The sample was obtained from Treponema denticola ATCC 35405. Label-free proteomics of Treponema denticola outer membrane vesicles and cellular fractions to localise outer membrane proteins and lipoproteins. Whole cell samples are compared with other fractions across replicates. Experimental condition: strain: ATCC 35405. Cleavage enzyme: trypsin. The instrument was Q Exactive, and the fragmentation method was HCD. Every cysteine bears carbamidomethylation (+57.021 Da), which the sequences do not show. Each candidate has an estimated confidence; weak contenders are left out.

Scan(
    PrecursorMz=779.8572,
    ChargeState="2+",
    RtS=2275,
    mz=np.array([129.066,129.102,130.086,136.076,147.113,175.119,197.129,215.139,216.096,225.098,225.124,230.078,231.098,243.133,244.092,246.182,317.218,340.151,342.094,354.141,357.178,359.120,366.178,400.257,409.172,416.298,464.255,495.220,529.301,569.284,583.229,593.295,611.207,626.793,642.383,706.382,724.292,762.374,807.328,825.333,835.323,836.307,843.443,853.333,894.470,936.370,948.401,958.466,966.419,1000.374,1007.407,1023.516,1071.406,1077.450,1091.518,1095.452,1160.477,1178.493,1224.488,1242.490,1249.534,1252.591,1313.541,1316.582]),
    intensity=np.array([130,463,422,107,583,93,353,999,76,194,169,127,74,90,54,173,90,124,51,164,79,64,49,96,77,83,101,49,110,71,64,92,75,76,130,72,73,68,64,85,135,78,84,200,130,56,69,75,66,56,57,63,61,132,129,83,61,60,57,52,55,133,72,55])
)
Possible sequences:
- EIDNEDHLEM[Oxidation]AVK (confidence 99%)
Mods: oxidation on M10
Theoretical neutral mass: 1557.6981 Da
Precursor mass error: +1.1 ppm
Bond coverage: 9 of 12
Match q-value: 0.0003
Taxon: Treponema denticola
Residues the ladder does not order: E1-I2, D3-E5
Peak identities: 129.102 y(1)-18, 130.086 y(1)-17, 147.113 y(1), 215.139 a(2), 225.124 b(2)-18, 230.078 internal-DN, 243.133 b(2), 244.092 internal-NE, 246.182 y(2), 317.218 y(3), 340.151 b(3)-18, 359.120 internal-DNE, 366.178 internal-DHL, 400.257 y(4)-64, 464.255 y(4), 495.220 internal-EDHL, 529.301 y(5)-64, 593.295 y(5), 642.383 y(6)-64, 706.382 y(6), 825.333 a(7), 835.323 b(7)-18, 836.307 b(7)-17, 843.443 y(7), 853.333 b(7), 894.470 y(8)-64, 948.401 b(8)-18, 958.466 y(8), 966.419 b(8), 1023.516 y(9)-64, 1077.450 b(9)-18, 1095.452 b(9), 1178.493 b(10)-64, 1224.488 b(10)-18, 1242.490 b(10), 1249.534 b(11)-64, 1313.541 b(11), 1316.582 y(11)